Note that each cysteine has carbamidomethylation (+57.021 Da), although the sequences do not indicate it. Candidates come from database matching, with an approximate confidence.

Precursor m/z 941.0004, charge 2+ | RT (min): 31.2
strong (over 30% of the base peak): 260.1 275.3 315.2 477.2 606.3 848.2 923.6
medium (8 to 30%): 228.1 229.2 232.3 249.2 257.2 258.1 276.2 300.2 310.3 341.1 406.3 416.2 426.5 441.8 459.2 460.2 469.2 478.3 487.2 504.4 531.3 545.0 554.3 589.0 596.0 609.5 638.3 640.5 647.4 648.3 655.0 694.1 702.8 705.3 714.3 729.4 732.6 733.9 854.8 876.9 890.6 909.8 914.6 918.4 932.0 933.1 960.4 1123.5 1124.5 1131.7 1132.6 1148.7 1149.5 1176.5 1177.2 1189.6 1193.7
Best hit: SVQTAVGDRYVVEAMKK, probability 0.99
Mods: none
Elemental formula: C81H137N23O26S
Monoisotopic mass: 1879.9826 Da
Error: +1.9 ppm
Matched intensity: 42%
Cleavages seen: 11 of 16
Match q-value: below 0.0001
Species: Bacillus subtilis
Stretches of unproven order: S1-V2, G7-D8, R9-V11
Peak annotations: [(275.3, "y(2)"), (477.2, "y(4)"), (848.2, "y(15)++"), (315.2, "b(3)"), (606.3, "y(5)"), (406.3, "y(3)"), (487.2, "b(5)"), (469.2, "b(5)-H2O"), (932.0, "parent-H2O++"), (478.3, "y(4) isotope"), (1176.5, "b(11)"), (648.3, "y(11)++"), (258.1, "y(2)-NH3"), (1123.5, "y(9)"), (705.3, "y(6)"), (416.2, "b(4)"), (460.2, "y(4)-NH3"), (257.2, "y(2)-H2O"), (459.2, "a(5) or y(4)-H2O")]

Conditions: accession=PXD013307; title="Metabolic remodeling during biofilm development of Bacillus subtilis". The sample was prepared from Bacillus subtilis subsp. subtilis NCIB 3610 = ATCC 6051 = DSM 10. Sample conditions: strain: NCIB 3610; material: pellicle biofilm cells; time: 32 h. For digestion, trypsin was used. Fragmentation technique: HCD. MS2 resolution: low (0.5 m/z tolerance).